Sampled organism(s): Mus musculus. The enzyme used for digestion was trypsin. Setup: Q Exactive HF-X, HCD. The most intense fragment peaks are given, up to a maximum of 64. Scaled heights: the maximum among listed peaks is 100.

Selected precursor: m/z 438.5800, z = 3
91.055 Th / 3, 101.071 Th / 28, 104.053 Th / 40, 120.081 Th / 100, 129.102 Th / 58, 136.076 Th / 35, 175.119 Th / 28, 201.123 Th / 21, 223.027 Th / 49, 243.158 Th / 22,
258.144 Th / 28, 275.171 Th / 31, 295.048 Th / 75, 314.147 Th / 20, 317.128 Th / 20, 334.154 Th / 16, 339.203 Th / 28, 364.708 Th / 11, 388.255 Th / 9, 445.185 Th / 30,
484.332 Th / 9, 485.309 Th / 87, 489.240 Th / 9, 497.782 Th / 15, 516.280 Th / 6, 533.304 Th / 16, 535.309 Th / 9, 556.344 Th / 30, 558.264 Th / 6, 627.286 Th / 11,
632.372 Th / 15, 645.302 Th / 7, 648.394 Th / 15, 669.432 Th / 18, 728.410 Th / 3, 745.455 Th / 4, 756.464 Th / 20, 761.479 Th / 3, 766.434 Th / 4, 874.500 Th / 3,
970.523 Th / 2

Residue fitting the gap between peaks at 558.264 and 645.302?
Subtraction gives 87.038, which matches the residue mass of serine (S) (87.032).

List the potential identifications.
MGQQISLAPIQK
How sure: 0.99

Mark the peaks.
- 101.071: imm Q
- 104.053: imm M
- 129.102: y1-H2O
- 243.158: y4^2
- 258.144: y2-NH3
- 275.171: y2
- 314.147: internal GQQ
- 317.128: b3
- 339.203: internal PIQ
- 388.255: y3
- 445.185: b4
- 485.309: y4
- 556.344: y5
- 558.264: b5
- 627.286: b6-H2O
- 645.302: b6
- 669.432: y6
- 756.464: y7

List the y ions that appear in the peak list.
y2, y3, y4, y5, y6 and y7.

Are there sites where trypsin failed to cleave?
None present.

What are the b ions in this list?
b3, b4, b5 and b6.